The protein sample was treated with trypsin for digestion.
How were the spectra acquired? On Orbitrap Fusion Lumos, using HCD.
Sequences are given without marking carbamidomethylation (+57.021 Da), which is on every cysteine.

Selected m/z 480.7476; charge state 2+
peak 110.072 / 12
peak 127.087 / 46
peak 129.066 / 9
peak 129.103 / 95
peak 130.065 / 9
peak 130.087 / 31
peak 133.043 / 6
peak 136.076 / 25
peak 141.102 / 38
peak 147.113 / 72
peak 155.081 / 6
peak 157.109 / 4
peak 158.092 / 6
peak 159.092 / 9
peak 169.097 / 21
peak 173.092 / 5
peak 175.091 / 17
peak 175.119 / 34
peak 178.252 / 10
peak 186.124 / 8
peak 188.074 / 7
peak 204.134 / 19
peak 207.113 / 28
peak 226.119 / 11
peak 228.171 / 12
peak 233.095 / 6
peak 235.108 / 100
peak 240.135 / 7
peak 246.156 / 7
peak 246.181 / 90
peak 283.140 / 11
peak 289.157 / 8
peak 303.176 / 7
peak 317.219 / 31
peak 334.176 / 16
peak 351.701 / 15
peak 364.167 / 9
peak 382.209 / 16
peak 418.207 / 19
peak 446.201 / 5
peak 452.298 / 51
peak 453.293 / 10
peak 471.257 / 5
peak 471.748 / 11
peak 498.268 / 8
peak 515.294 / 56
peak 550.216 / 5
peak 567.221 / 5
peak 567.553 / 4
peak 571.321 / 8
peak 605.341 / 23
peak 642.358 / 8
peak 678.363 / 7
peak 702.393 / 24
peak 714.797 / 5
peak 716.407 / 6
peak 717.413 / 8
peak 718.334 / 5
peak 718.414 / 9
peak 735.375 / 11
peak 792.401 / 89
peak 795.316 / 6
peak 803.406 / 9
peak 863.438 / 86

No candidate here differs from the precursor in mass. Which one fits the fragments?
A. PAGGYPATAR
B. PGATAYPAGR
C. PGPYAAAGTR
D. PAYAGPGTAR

Choice A, PAGGYPATAR. b and y ions matched in the spectrum: 11 for A, 6 for B, 3 for C and 5 for D.

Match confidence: 99%
Assigned peaks:
immonium Y 136.076
a2 141.102
y1-H2O 157.109
y1-NH3 158.092
b2 169.097
y1 175.119
b3 226.119
y2 246.156
b4 283.140
a5 418.207
b5 446.201
precursor-H2O++ 471.748
y5-NH3 498.268
y5 515.294
y6 678.363
y7 735.375
y8 792.401
y9 863.438